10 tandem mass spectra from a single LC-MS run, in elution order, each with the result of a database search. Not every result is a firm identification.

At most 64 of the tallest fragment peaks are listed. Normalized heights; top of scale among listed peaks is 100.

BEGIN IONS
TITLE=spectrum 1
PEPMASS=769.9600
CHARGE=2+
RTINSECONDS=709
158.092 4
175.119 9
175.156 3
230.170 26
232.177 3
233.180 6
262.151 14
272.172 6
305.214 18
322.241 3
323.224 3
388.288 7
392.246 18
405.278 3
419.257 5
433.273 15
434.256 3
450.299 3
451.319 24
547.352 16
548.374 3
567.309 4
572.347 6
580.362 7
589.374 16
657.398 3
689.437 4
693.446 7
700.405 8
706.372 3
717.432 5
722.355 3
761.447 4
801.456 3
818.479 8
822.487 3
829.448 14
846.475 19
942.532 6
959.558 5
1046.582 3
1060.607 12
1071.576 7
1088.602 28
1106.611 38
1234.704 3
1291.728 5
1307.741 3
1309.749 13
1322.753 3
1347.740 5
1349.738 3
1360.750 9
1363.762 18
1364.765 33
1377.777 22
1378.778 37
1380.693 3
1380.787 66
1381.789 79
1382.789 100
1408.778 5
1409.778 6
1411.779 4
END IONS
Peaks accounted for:
305.214: intact tag
405.278: a1
433.273: b1
451.319: y1
572.347: b2-NH3
580.362: y2
589.374: b2
689.437: a3
693.446: y3
700.405: b3-NH3
717.432: b3
761.447: parent-NH3 2+
818.479: a4
822.487: y4
829.448: b4-NH3
846.475: b4
942.532: b5-NH3
959.558: b5
1060.607: a6
1071.576: b6-NH3
1088.602: b6
Shortlist:
1. [+304.2071]-QRQELEK[+304.2071]	good, 90%
Backbone bonds with an ion: 6 of 6
Measured neutral mass: 1537.905 Da

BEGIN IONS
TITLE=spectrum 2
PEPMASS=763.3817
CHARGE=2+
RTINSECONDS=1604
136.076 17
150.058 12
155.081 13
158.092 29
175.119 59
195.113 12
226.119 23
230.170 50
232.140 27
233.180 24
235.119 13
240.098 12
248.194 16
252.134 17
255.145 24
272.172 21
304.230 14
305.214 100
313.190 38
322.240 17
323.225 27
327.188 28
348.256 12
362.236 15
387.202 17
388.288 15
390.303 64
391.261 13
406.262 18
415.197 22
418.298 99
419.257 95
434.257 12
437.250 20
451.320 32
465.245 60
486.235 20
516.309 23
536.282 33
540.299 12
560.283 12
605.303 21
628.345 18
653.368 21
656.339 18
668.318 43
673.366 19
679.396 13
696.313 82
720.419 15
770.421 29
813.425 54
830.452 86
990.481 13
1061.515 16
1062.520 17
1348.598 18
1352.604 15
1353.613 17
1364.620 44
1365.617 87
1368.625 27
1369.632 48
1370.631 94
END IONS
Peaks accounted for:
136.076: immonium Y
158.092: y1-NH3
175.119: y1
252.134: internal-PPG
305.214: intact tag
415.197: internal-PPGY
437.250: a1
465.245: b1
486.235: internal-PPGYA
536.282: b2
668.318: a3
696.313: b3
813.425: y8-NH3
830.452: y8
990.481: y9
1061.515: y10
1062.520: y10 13C
Shortlist:
1. [+304.2071]-C[+57.0215]AC[+57.0215]PPGYAGIR	fair, 65%
Measured neutral mass: 1524.749 Da

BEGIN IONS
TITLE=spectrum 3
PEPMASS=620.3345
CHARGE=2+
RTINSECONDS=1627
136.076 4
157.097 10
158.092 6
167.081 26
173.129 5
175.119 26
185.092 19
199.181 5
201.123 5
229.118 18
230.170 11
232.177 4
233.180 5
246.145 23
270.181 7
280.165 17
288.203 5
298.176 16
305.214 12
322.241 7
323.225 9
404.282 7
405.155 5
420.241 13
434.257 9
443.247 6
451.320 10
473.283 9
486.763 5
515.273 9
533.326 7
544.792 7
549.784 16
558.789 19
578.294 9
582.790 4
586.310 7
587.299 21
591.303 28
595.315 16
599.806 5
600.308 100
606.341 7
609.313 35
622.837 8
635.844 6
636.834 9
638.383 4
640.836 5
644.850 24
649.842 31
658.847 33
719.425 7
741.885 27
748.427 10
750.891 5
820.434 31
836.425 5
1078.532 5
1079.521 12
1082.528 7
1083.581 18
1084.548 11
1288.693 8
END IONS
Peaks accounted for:
158.092: y1-NH3
175.119: y1
305.214: intact tag
405.155: y3-NH3
420.241: b1
606.341: b3
719.425: b4
820.434: y7
Shortlist:
1. [+304.2071]-DVSIVC[+57.0215]SR	tentative, 50%
Measured neutral mass: 1238.654 Da

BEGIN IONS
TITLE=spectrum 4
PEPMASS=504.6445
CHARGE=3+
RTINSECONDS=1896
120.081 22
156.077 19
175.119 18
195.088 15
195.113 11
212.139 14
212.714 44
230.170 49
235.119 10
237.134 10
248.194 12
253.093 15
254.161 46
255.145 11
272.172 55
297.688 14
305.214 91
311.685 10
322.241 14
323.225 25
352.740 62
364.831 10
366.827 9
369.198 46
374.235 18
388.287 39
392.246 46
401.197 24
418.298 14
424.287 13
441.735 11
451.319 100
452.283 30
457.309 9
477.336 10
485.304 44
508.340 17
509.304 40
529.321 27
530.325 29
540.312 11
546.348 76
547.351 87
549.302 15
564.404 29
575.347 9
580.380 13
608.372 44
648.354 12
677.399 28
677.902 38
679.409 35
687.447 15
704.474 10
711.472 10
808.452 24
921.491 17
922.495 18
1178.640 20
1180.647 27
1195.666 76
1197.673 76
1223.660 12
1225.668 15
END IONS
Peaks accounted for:
120.081: immonium F
305.214: intact tag
352.740: y3 2+
424.287: a1
451.319: y1
452.283: b1
509.304: b2
580.380: a3
608.372: b3
679.409: b4
687.447: y3-NH3
704.474: y3
808.452: b5
Shortlist:
1. [+304.2071]-FGVAEPRK[+304.2071]	fair, 75%
Measured neutral mass: 1510.912 Da

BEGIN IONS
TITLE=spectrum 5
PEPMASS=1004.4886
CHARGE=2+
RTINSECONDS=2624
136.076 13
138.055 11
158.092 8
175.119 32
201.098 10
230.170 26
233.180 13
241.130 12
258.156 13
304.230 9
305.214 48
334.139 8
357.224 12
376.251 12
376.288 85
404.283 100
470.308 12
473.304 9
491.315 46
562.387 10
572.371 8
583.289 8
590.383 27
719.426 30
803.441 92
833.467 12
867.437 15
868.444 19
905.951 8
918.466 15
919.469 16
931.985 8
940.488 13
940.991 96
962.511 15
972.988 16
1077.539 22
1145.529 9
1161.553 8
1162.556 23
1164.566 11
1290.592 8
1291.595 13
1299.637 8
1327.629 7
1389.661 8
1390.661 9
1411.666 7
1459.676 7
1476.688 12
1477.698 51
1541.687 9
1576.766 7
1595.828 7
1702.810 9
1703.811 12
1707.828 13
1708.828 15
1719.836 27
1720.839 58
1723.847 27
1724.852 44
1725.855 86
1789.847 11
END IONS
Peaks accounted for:
136.076: immonium Y
158.092: y1-NH3
175.119: y1
258.156: y2-CH4SO
305.214: intact tag
357.224: y3-CH4SO
376.288: a1
404.283: b1
470.308: y4-CH4SO
473.304: b2-H2O
491.315: b2
562.387: a3
572.371: b3-H2O
590.383: b3
719.426: b4
833.467: b5
867.437: y7-CH4SO
962.511: b6
1077.539: b7
1164.566: b8
1299.637: a9
1327.629: b9
Shortlist:
1. [+304.2071]-VSVENEDSYM[+15.9949]LVM[+15.9949]R	good, 95%
Backbone bonds with an ion: 10 of 13
Measured neutral mass: 2006.963 Da

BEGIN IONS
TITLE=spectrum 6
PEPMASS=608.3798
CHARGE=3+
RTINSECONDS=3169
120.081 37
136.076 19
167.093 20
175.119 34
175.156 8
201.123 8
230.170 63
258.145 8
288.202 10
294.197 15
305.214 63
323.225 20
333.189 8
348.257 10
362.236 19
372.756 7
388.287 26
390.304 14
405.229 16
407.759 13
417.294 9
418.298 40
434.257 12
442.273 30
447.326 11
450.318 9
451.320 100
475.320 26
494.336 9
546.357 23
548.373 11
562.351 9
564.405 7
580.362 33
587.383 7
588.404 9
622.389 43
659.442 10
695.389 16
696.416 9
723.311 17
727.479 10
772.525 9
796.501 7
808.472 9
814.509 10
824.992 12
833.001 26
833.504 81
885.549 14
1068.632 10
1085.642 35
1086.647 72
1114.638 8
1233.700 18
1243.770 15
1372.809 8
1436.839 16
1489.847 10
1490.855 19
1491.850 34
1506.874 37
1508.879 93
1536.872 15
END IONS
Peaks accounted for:
305.214: intact tag
372.756: b4 2+
390.304: a1
407.759: b5-NH3 2+
418.298: b1
447.326: a2
451.320: y1
475.320: b2
562.351: y2-H2O
580.362: y2
588.404: b3
622.389: b9 2+
695.389: y3
727.479: b4-NH3
808.472: y4
814.509: b5-NH3
885.549: b6-NH3
1243.770: b9
1372.809: b10
Shortlist:
1. [+304.2071]-LGIRSALIDEK[+304.2071]	firm, 98%
Backbone bonds with an ion: 8 of 10
Measured neutral mass: 1822.118 Da

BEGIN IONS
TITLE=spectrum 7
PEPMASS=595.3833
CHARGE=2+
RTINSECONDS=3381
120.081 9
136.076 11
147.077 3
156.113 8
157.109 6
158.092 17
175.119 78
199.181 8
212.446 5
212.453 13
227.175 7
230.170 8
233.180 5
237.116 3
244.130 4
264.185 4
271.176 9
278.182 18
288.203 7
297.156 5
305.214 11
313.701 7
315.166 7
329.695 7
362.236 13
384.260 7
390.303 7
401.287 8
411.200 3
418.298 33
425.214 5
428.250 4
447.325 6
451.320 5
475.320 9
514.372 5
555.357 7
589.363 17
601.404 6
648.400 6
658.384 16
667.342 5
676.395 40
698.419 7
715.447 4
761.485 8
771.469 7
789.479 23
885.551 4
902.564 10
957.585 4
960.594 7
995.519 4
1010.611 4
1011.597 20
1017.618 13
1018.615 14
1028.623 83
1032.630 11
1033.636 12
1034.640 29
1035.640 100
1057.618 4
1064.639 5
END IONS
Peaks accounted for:
157.109: y1-H2O
158.092: y1-NH3
175.119: y1
271.176: y2-NH3
288.203: y2
297.156: internal-LNS-H2O
305.214: intact tag
315.166: internal-LNS
362.236: b1
384.260: y3-NH3
401.287: y3
428.250: internal-LNSI
447.325: a2
475.320: b2
514.372: y4
589.363: b3
601.404: y5
648.400: a4
658.384: b4-H2O
676.395: b4
698.419: y6-NH3
715.447: y6
761.485: a5
771.469: b5-H2O
789.479: b5
902.564: b6
Shortlist:
1. [+304.2071]-GLNSIILR	tentative, 55%
2. [+304.2071]-GLNISILR	speculative, 20%
Two adjacent residues could be the other way round.
Measured neutral mass: 1188.752 Da

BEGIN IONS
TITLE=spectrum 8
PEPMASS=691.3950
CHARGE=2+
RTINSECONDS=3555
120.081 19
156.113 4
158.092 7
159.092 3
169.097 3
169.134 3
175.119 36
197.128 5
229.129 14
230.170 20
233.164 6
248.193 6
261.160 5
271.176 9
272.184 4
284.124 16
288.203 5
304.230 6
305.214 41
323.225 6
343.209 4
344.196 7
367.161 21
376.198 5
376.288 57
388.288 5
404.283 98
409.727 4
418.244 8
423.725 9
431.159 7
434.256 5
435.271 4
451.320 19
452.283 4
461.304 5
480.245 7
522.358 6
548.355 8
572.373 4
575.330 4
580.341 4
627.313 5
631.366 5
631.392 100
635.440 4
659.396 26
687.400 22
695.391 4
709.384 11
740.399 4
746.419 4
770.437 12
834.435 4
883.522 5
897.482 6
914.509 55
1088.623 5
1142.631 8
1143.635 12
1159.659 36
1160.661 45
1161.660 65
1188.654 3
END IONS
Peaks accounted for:
120.081: immonium F
158.092: y1-NH3
175.119: y1
271.176: y2-NH3
284.124: internal-PAD
288.203: y2
305.214: intact tag
376.288: a1
404.283: b1
418.244: y3-NH3
431.159: internal-PADM[+15.9949]
435.271: y3
548.355: y4
572.373: b3
631.392: y5-CH4SO
659.396: parent-CH4SO 2+
687.400: b4
695.391: y5
746.419: y6-CH4SO
770.437: b5-CH4SO
834.435: b5
883.522: b6-CH4SO
914.509: y8-CH4SO
Shortlist:
1. [+304.2071]-VPADM[+15.9949]IFLR	good, 95%
Backbone bonds with an ion: 7 of 8
Measured neutral mass: 1380.775 Da

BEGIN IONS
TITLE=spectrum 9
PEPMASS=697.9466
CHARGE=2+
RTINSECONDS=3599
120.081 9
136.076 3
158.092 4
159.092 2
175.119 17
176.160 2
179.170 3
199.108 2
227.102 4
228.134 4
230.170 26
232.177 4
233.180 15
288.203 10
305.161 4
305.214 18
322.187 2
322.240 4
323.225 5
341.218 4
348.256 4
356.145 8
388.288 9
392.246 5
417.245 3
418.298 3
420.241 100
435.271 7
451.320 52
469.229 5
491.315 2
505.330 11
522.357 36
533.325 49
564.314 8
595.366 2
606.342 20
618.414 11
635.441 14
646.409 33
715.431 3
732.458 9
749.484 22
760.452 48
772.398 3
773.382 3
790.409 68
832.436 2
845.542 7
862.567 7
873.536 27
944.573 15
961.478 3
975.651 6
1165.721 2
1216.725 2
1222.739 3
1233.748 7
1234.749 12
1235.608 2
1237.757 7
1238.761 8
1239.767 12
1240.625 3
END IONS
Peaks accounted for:
228.134: internal-IN
305.214: intact tag
341.218: internal-LIN
392.246: a1
420.241: b1
451.320: y1
505.330: a2
522.357: y2
533.325: b2
618.414: a3
635.441: y3
646.409: b3
732.458: y4-NH3
749.484: y4
760.452: b4
845.542: y5-NH3
862.567: y5
873.536: b5
944.573: b6
975.651: y6
Shortlist:
1. [+304.2071]-DLINLAK[+304.2071]	good, 90%
Backbone bonds with an ion: 6 of 6
Measured neutral mass: 1393.879 Da

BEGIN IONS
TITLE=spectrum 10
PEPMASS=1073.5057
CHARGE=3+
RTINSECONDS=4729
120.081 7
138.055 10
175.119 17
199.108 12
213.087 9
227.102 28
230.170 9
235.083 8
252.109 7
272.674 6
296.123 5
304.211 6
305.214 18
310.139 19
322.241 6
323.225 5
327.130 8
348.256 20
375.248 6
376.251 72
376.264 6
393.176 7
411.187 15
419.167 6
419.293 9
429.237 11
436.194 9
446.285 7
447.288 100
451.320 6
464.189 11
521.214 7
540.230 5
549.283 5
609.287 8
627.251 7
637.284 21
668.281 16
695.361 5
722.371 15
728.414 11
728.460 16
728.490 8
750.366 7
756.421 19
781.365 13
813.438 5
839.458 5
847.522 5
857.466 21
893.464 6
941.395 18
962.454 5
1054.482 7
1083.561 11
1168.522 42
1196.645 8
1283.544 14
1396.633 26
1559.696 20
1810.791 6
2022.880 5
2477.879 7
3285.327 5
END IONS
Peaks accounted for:
120.081: immonium F
175.119: y1
199.108: internal-TP
213.087: internal-PD
227.102: internal-PE
252.109: internal-NH
305.214: intact tag
310.139: internal-PPD
327.130: internal-PDN
348.256: a1
376.251: b1
411.187: internal-PPDT
419.293: a2
447.288: b2
464.189: internal-PDNH
521.214: y4
540.230: internal-PDTPE
627.251: internal-PDNHY
637.284: internal-PPDTPE
668.281: y5
756.421: b5
781.365: y6
839.458: b6-H2O
857.466: b6
941.395: y7
1054.482: y8
1083.561: b8
1168.522: y9
1196.645: b9
1283.544: y10
1396.633: y11
1559.696: y12
1810.791: y14
2022.880: y16
Shortlist:
1. [+304.2071]-AAPPDTPEIPDNHYLDNLC[+57.0215]IFC[+57.0215]GER	good, 90%
Backbone bonds with an ion: 17 of 24
Measured neutral mass: 3217.495 Da

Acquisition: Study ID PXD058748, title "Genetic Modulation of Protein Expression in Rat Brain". Taxon: Rattus norvegicus. Sample conditions: material: whole brain. The proteins underwent trypsin digestion. MS instrument: Orbitrap Fusion | fragmentation: HCD.